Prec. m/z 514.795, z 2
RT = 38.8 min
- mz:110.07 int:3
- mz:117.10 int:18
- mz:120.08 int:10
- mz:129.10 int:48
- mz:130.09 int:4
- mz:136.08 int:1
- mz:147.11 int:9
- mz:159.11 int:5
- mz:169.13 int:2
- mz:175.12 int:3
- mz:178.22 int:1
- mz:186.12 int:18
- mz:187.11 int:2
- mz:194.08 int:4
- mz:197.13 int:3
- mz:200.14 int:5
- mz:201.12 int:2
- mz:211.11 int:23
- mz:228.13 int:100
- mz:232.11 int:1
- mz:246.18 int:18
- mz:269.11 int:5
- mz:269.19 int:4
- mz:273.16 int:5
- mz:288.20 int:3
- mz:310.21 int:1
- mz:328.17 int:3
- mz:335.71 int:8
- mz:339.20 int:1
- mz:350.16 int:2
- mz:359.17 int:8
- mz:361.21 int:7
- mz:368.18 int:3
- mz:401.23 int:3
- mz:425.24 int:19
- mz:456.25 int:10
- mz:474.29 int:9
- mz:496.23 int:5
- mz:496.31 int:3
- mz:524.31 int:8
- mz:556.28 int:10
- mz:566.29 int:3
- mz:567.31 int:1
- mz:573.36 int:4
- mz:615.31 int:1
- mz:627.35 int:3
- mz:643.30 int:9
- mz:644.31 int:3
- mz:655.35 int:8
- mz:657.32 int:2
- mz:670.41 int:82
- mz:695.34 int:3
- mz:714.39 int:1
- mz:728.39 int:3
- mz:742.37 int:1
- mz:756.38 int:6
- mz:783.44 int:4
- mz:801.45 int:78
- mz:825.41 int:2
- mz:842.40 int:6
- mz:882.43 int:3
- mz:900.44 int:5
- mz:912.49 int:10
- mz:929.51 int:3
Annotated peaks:
129.10,y1-H2O
130.09,y1-NH3
147.11,y1
169.13,internal-PV-CO
197.13,internal-PV
200.14,a2
211.11,b2-NH3
228.13,b2
246.18,y2
310.21,internal-PVL
328.17,internal-MPV
335.71,y6^2
359.17,b3
361.21,y3
401.23,y7^2
425.24,internal-PVLD
456.25,y8-H2O^2
474.29,y4
524.31,internal-PVLDV
573.36,y5
670.41,y6
783.44,y7-H2O
801.45,y7
912.49,y8-NH3
929.51,y8
Likeliest peptide: VQMPVLDVK
Reliability: 99%
Could also be: none
Calculated monoisotopic mass: 1027.5736 Da
Bond coverage: 8 of 8
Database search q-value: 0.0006
Precursor neutral mass: 1027.575 Da
Residues whose order the peaks leave open: none

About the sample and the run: Experimental condition: run type: standard; material: synthetic tryptic peptide pool. For these measurements the instrument was Orbitrap Fusion ETD and fragmentation was done by HCD. Material: synthetic peptides.